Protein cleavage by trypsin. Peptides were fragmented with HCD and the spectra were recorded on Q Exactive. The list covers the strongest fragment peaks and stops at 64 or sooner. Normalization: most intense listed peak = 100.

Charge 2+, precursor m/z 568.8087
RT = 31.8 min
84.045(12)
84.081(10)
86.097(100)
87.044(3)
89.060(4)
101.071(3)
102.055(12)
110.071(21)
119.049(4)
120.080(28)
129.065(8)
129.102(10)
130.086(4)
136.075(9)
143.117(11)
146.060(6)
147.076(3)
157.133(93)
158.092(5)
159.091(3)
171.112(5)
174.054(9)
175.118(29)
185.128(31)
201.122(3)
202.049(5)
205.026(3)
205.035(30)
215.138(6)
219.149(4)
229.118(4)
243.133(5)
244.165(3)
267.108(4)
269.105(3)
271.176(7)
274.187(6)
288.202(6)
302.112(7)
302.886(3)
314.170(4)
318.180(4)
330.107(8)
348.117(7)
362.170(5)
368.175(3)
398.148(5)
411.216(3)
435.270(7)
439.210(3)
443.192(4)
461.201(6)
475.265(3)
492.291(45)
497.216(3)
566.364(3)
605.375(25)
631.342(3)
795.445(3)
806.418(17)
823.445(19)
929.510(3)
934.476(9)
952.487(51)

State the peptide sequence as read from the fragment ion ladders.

At charge 2+, a precursor m/z of 568.8087 gives a neutral mass of 1135.603 Da.

y ladder from the C-terminus, baseline water + proton = 19.018:
y1 175.118: +156.100 = R
y2 288.202: +113.084 = L/I
y3 435.270: +147.068 = F
y4 492.291: +57.021 = G
y5 605.375: +113.084 = L/I
y ion 823.445: +218.070 = maybe A + M(+15.99), or M + S; order not shown
y ion 952.487: +129.042 = E
Last y ion to MH+: 184.12 = maybe A + L/I; order not shown

b ladder, read from the N-terminal end, beginning with a proton (1.007):
b2 185.128: +184.121 = maybe A + L/I; order not shown
b3 314.170: +129.042 = E

That gives [184.121 Da]E[218.070 Da]LGFLR; these steps do not settle the rest. Each L may be isoleucine.

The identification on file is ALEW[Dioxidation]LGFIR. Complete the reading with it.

184.121 Da is AL, whose residues add up to 184.121.
218.070 Da is W[Dioxidation], whose residues add up to 218.069.
Calculated mass 1135.603 Da; observed 1135.603 Da.

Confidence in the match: highly likely, 90%
Explained peaks: y1 at 175.12 | y2 at 288.20 | y3 at 435.27 | y4 at 492.29 | y5 at 605.38 | y6 at 823.45 | y7 at 952.49 | b2 at 185.13 | b3 at 314.17 | y1-NH3 at 158.09 | y2-NH3 at 271.18 | y4-NH3 at 475.27 | y6-NH3 at 806.42 | y7-H2O at 934.48 | a2 at 157.13 | internal-LG-CO at 143.12 | internal-LG at 171.11 | internal-LE-CO at 215.14 | internal-LE at 243.13 | internal-LGF at 318.18 | internal-EW[Dioxidation]-H2O at 330.11 | internal-EW[Dioxidation] at 348.12 | internal-LEW[Dioxidation]-H2O at 443.19 | internal-LEW[Dioxidation] at 461.20 | imm E-H2O at 84.05 | imm L/I at 86.10 | imm E at 102.06 | imm F at 120.08 | imm W at 159.09